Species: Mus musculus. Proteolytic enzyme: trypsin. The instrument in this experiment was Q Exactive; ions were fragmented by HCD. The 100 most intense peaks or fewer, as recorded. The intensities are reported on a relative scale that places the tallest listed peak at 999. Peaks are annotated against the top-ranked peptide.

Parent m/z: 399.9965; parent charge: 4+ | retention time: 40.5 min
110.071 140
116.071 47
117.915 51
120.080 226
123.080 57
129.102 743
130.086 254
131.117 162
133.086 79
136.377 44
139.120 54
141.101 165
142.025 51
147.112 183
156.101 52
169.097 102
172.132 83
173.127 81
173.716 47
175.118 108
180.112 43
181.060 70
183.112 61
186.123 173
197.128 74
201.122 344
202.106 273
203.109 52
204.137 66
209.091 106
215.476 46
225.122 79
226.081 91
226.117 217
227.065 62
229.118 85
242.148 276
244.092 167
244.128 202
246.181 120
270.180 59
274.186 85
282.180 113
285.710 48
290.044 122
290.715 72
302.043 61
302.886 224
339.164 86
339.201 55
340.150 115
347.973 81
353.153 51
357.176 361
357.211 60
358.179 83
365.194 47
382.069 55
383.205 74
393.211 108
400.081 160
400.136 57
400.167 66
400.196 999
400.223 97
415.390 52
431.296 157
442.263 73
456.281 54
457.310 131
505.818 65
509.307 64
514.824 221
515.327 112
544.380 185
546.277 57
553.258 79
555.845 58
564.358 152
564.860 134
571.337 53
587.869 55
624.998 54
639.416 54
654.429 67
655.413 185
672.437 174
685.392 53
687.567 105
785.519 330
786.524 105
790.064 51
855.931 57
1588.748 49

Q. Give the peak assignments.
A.
129.102	y1-H2O
130.086	y1-NH3
147.112	y1
225.122	b2-NH3
242.148	b2
246.181	y2
339.164	b3-H2O
340.150	b3-NH3
357.176	b3
357.211	internal-DKL
358.179	b3 isotope
431.296	y3
456.281	internal-LVDK
457.310	y7(2+)
505.818	y8-H2O(2+)
514.824	y8(2+)
515.327	y8(2+) isotope
544.380	y4
555.845	y9-NH3(2+)
564.358	y9(2+)
564.860	y9(2+) isotope
655.413	y5-NH3
672.437	y5
785.519	y6
786.524	y6 isotope

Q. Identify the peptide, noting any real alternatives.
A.
  LQDLVDKLQLK(cam)VK	good

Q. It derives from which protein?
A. Myosin-6 (Myh6, Q02566), residues 1866 to 1878; number of other genes with the same peptide: 1.

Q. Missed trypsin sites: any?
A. 1; cleavage was missed after K7.

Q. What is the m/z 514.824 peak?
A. For m/z 514.824, the assignment is y8(2+): the last 8 residues (DKLQLKVK), charge 2+.